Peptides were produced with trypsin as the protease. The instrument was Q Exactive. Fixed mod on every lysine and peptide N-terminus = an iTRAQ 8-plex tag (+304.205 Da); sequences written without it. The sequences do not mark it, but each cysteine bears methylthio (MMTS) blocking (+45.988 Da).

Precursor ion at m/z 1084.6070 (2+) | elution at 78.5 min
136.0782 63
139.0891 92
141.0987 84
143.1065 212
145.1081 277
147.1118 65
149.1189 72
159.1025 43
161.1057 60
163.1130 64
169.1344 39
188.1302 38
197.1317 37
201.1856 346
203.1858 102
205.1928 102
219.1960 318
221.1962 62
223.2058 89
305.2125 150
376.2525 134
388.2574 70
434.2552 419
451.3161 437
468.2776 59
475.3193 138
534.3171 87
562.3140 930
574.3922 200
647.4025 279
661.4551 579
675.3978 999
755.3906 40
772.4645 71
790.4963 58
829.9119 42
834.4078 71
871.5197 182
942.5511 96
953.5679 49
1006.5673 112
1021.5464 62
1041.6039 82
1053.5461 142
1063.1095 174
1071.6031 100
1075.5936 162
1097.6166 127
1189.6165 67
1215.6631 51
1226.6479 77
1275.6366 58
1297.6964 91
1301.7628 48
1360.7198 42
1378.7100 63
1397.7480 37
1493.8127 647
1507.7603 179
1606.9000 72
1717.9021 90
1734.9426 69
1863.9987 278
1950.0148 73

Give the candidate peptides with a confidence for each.
EQIPVAEGSYEPLK
Confidence in the match: 0.99

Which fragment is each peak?
b3: 675.3978
b2: 562.3140
y11: 1493.8127
y3: 661.4551
y1: 451.3161
b1: 434.2552
a3: 647.4025
b5: 871.5197
b11: 1507.7603
p-H2O^2: 1075.5936
intact tag: 305.2125
y7: 1097.6166
b7: 1071.6031
b6: 942.5511
y9: 1297.6964
b13: 1717.9021
a2: 534.3171
y8: 1226.6479
y12: 1606.9000
y13: 1734.9426
Imm-Y: 136.0782
b10: 1378.7100
y4: 790.4963
b9: 1215.6631
y5: 953.5679
b10-H2O: 1360.7198

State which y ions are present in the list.
y1, y3, y4, y5, y7, y8, y9, y11, y12 and y13.

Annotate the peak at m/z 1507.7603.
Ion: b11. m/z: 1507.7603. Corresponds to the first 11 residues (EQIPVAEGSYE), charge 1+.